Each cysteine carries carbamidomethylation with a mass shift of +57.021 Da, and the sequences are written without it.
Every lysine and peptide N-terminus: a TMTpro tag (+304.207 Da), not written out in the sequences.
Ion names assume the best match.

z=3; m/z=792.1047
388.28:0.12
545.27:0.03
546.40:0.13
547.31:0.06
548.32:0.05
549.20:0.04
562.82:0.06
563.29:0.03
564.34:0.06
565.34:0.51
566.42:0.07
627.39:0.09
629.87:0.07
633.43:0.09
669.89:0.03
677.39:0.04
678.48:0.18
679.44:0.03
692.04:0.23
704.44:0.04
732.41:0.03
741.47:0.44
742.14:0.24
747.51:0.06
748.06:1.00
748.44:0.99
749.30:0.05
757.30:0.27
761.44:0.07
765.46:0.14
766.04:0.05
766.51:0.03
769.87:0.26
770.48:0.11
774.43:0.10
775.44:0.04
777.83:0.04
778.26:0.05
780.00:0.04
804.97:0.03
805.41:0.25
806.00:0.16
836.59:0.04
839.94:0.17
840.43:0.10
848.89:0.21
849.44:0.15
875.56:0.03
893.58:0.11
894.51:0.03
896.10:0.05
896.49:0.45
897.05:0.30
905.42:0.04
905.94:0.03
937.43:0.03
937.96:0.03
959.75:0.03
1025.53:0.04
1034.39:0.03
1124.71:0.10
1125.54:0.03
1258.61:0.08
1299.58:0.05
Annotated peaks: 565.34 is y2, 678.48 is y3, 765.46 is y4, 836.59 is y5, 893.58 is y6, 1025.53 is b6, 1124.71 is b7, 627.39 is b8²⁺, 692.04 is b9²⁺, 741.47 is b10²⁺, 769.87 is b11²⁺, 805.41 is b12²⁺, 848.89 is b13²⁺, 747.51 is y4-H2O, 875.56 is y6-H2O, 839.94 is b13-H2O²⁺, 896.49 is b14-H2O²⁺, 566.42 is y2+i, 679.44 is y3+i, 894.51 is y6+i, 1125.54 is b7+i
Top hit: TVYELDVEEVGASLKN
Confidence: 99%
PTMs: only the fixed ones; Elemental formula: C93[13C]14H174N20[15N]4O35; Bond coverage: 9 of 15; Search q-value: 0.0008; Species: Streptomyces formicae; Observed mass: 2373.292 Da; Specificity: one end was not made by the enzyme; Order not fixed by the main ion series: T1-D6, K15-N16

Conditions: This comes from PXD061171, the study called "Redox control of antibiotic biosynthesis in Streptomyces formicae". Sample organism: Streptomyces formicae. Digestion: trypsin. Instrument = Orbitrap Eclipse; fragmentation = CID. MS2 resolution: low (0.5 m/z tolerance).